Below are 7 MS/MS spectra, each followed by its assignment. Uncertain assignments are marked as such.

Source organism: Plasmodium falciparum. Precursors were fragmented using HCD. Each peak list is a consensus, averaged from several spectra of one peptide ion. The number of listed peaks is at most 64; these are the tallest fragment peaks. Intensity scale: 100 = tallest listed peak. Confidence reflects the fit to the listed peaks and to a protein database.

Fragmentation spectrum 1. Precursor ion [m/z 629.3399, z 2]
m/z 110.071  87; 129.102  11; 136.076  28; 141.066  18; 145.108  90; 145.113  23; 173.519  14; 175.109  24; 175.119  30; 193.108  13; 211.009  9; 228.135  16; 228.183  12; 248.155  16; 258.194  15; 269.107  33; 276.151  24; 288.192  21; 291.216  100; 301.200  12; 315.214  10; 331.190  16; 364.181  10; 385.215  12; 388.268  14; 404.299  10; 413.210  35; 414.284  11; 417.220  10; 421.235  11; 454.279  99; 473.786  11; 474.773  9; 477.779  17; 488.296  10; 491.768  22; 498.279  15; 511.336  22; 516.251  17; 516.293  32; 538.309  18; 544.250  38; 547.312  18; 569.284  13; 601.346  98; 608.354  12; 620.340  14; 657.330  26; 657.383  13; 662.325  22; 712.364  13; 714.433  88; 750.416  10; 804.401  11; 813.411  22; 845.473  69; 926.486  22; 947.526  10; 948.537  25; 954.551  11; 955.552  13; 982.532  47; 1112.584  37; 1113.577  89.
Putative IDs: {"(itraq4)-MHMLFYK(itraq4)": "secure, 99%"}
Bond coverage: 6 of 6; From protein: Aquaglyceroporin (AQP, Q8II36)
Fragment matches:
mz,ion
110.071,imm H
136.076,imm Y
145.108,tag ion
248.155,a1
269.107,int HM
276.151,b1
291.216,y1
385.215,a2
413.210,b2
454.279,y2
491.768,y6(2+)
516.251,a3
544.250,b3
601.346,y3
620.340,precursor-H2O(2+)
657.330,b4
714.433,y4
804.401,b5
845.473,y5
982.532,y6

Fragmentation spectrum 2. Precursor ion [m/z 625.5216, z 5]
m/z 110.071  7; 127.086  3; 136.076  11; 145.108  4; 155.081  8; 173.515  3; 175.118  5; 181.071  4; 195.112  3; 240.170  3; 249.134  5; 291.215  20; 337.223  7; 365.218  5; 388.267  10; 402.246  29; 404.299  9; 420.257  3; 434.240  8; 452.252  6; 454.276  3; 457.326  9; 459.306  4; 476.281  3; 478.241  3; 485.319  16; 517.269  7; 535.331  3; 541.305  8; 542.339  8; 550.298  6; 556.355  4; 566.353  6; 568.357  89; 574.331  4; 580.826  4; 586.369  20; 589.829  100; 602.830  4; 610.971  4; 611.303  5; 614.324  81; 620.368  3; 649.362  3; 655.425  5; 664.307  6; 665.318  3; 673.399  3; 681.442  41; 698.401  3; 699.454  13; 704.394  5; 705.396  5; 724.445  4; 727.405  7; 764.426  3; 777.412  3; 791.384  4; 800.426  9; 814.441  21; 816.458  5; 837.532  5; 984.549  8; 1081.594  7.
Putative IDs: {"(itraq4)-NM(ox)FEENNK(itraq4)INIT(ph)IPPGLSLPDINR": "probable, 90%"}
Bond coverage: 9 of 23
Fragment matches:
mz,ion
145.108,tag ion
175.118,y1
365.218,int IPPG
402.246,y3
452.252,int PPGLS
517.269,y4
541.305,y10(2+)
580.826,y11-H2O(2+)
589.829,y11(2+)
614.324,y5
727.405,y6
814.441,y7
984.549,y9
1081.594,y10

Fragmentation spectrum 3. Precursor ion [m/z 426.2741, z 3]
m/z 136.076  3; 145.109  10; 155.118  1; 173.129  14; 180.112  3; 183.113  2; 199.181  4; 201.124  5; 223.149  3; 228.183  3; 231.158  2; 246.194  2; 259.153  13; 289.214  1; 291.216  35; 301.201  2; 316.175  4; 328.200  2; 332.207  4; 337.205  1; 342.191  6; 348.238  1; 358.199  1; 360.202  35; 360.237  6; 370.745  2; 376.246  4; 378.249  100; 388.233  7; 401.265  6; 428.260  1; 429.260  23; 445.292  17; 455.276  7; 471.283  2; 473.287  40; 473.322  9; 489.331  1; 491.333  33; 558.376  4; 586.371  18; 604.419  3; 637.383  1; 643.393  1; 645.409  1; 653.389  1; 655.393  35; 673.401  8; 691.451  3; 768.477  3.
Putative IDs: {"(itraq4)-NTLLSLLSK(itraq4)": "secure, 99%"}
Bond coverage: 8 of 8; From protein: Aminopeptidase N (M1AAP, O96935)
Fragment matches:
mz,ion
145.109,tag ion
173.129,int LS-CO
183.113,int LS-H2O
201.124,int LS
231.158,a1
259.153,b1
291.216,y1
332.207,a2
342.191,b2-H2O
360.202,b2
360.237,y2-H2O
378.249,y2
445.292,a3
455.276,b3-H2O
473.287,b3
473.322,y3-H2O
491.333,y3
558.376,a4
586.371,b4
604.419,y4
645.409,a5
655.393,b5-H2O
673.401,b5
691.451,y5
768.477,b6-H2O

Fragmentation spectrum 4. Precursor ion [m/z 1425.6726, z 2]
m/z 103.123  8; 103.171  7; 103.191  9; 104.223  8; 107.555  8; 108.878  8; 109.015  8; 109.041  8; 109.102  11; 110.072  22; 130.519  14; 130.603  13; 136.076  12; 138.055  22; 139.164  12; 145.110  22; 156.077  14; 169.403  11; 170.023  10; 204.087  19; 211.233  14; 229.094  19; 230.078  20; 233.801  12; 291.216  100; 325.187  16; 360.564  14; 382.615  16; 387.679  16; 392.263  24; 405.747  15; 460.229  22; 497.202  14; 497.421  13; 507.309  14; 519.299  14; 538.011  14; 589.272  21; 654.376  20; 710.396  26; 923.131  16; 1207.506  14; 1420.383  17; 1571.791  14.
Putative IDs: {"(itraq4)-SNNENNNDNTTQTTSTIFGFNTK(itraq4)": "uncertain, 60%"}
Fragment matches:
mz,ion
145.110,tag ion
291.216,y1
392.263,y2
460.229,b3
589.272,b4
710.396,y5

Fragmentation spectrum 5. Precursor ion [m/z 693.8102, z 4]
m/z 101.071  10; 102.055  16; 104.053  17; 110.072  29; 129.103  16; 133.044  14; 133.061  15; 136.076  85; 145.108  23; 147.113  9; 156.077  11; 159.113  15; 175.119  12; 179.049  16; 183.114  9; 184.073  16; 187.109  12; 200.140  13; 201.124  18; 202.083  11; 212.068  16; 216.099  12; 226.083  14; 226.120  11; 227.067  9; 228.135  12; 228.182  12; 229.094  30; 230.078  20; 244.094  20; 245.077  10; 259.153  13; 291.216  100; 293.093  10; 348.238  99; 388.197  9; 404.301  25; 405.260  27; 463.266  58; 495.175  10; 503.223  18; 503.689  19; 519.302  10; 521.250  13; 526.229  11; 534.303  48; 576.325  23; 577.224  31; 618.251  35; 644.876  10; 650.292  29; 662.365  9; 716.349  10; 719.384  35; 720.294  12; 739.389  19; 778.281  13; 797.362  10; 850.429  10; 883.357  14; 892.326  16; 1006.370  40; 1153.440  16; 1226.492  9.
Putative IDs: {"(itraq4)-NEDDC(cam)NNFISVENNNMGQANGK(itraq4)": "probable, 90%"}
Bond coverage: 10 of 21
Fragment matches:
mz,ion
101.071,imm Q
102.055,imm E
104.053,imm M
133.044,imm C(cam)
145.108,tag ion
259.153,b1
291.216,y1
348.238,y2
388.197,b2
503.223,b3
618.251,b4
778.281,b5
892.326,b6
1006.370,b7
1153.440,b8

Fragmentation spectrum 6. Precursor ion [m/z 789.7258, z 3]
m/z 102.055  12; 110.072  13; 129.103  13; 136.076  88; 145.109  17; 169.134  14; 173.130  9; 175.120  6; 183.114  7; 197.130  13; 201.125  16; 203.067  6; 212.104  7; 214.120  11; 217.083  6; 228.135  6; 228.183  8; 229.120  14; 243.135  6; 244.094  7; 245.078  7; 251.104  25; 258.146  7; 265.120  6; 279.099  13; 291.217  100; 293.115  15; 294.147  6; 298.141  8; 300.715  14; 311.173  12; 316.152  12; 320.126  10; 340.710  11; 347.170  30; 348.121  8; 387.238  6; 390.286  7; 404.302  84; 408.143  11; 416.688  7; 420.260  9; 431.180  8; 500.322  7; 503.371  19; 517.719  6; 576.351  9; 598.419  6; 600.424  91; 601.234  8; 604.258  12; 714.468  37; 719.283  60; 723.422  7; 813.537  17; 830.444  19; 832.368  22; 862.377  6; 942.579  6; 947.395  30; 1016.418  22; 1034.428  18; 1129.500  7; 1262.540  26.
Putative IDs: {"(itraq4)-SDPC(cam)DLDSIDYEVNPVLK(itraq4)": "secure, 99%"}
Bond coverage: 14 of 17
Fragment matches:
mz,ion
102.055,imm E
136.076,imm Y
145.109,tag ion
169.134,int PV-CO
173.130,int SI-CO
183.114,int SI-H2O
197.130,int PV
201.125,int SI
203.067,int DS
212.104,int NP
214.120,int VN
229.120,int DL
251.104,int DY-CO
265.120,int YE-CO
279.099,int DY
291.217,y1
293.115,int YE
298.141,int LDS-H2O
300.715,y4(2+)
311.173,int VNP
316.152,int LDS
347.170,b2
404.302,y2
408.143,int DYE
431.180,int DLDS
503.371,y3
600.424,y4
601.234,int PC(cam)DLD
604.258,b4
714.468,y5
719.283,b5
813.537,y6
832.368,b6
942.579,y7
947.395,b7
1016.418,b8-H2O
1034.428,b8
1129.500,b9-H2O
1262.540,b10

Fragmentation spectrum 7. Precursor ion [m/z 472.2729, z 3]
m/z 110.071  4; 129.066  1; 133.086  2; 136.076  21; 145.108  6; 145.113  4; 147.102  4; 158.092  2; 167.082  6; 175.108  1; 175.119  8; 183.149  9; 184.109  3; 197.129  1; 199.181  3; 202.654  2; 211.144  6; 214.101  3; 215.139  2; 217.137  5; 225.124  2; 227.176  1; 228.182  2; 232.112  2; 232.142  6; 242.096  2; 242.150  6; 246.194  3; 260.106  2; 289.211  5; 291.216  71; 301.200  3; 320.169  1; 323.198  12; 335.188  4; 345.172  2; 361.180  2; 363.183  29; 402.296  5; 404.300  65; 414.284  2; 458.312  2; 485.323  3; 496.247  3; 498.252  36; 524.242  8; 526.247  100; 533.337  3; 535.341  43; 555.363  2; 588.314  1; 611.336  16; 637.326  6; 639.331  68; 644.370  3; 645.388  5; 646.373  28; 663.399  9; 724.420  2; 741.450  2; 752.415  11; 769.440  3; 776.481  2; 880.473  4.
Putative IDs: {"(itraq4)-SMYLLQMLK(itraq4)": "secure, 99%"}
Bond coverage: 8 of 8
Fragment matches:
mz,ion
136.076,imm Y
145.108,tag ion
199.181,int LL-CO
202.654,y2(2+)
227.176,int LL
232.112,int QM-CO
232.142,b1
242.150,int LQ
260.106,int QM
291.216,y1
335.188,a2
345.172,b2-H2O
363.183,b2
404.300,y2
498.252,a3
526.247,b3
535.341,y3
611.336,a4
639.331,b4
645.388,y4-H2O
646.373,y4-NH3
663.399,y4
724.420,a5
752.415,b5
776.481,y5
880.473,b6